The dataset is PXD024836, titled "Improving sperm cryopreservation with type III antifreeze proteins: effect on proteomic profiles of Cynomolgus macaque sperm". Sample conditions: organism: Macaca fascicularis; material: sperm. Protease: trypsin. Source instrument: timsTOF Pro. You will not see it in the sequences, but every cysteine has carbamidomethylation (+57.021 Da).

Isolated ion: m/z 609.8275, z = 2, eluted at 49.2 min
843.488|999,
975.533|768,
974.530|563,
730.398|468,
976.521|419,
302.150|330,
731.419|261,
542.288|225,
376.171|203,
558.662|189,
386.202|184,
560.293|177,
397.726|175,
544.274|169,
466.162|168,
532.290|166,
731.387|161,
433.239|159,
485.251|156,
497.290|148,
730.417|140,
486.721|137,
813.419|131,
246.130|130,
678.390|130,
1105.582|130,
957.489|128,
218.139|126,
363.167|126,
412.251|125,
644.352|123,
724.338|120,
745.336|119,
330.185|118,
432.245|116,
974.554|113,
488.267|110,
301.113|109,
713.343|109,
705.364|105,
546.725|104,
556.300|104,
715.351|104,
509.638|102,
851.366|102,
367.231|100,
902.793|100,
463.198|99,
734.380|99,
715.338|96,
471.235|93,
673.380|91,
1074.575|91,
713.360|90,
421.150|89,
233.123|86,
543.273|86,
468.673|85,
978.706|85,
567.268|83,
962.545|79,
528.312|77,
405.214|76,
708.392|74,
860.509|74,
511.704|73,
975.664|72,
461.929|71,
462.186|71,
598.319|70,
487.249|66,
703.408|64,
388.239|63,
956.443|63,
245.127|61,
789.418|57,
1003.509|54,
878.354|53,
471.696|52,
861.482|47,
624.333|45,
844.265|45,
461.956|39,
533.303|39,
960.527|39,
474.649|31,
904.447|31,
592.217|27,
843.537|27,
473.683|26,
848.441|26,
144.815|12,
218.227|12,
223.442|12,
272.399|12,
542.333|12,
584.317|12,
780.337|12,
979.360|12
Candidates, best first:
- IMMLGIQGDLK 99%
Modifications: none
Formula: C53H95N13O15S2
Calculated mass: 1217.6512 Da
Mass error: -8.8 ppm
Share of listed intensity explained: 29%
Bonds covered: 7 of 10
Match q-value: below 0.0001
Measured neutral mass: 1217.640 Da
Explained peaks:
- 245.127: b2
- 301.113: internal QGD
- 302.150: internal MLG
- 376.171: b3
- 412.251: internal LGIQ
- 432.245: y4
- 542.288: y5-H2O
- 543.273: y5-NH3
- 560.293: y5
- 673.380: y6
- 730.417: y7
- 843.488: y8
- 957.489: y9-NH3
- 974.530: y9
- 1105.582: y10